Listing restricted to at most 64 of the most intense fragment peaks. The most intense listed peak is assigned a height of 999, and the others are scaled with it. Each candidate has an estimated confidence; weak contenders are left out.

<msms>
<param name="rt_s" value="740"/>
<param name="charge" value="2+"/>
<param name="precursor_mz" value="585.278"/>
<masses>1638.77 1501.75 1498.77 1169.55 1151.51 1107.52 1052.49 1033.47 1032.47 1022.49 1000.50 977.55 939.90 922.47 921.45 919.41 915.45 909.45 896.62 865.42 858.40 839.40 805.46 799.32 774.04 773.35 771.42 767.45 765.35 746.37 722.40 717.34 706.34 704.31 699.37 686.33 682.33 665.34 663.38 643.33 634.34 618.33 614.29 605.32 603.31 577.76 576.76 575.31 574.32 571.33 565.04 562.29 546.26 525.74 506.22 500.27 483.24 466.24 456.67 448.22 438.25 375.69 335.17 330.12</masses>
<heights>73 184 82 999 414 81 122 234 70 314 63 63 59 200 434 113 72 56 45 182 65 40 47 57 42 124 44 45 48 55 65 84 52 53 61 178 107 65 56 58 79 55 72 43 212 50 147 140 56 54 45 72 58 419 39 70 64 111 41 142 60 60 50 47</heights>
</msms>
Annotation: [(704.31, "y(6)"), (919.41, "y(8) +NT"), (1032.47, "y(9) +L"), (466.24, "b(4)"), (603.31, "b(5) +H"), (375.69, "b(6)(2+) +F"), (921.45, "b(8) +NG"), (525.74, "b(9)(2+) +E"), (1033.47, "b(9)-17"), (438.25, "a(4)"), (576.76, "precursor-17(2+)")]
Hits:
1. HLNTHFNGET - very high, 99%
Mods: none
Molecular formula: C50H72N16O17
Monoisotopic mass: 1168.5261 Da
Explained intensity: 26%
Cleavages seen: 7 of 9
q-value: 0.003
Precursor neutral mass: 1168.541 Da

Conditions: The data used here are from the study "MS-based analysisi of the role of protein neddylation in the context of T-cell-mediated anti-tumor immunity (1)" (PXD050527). Taxonomy: Mus musculus. Proteins resolved by SDS-PAGE (4-12% Bis-Tris), SYPRO Ruby stained; each lane reduced, alkylated and in-gel trypsin digested; peptides analysed by LC-MS/MS on a timsTOF Pro. Experimental condition: extract: SDS-PAGE lane, in-gel tryptic digest. The proteins were cleaved with trypsin. Recorded on timsTOF Pro.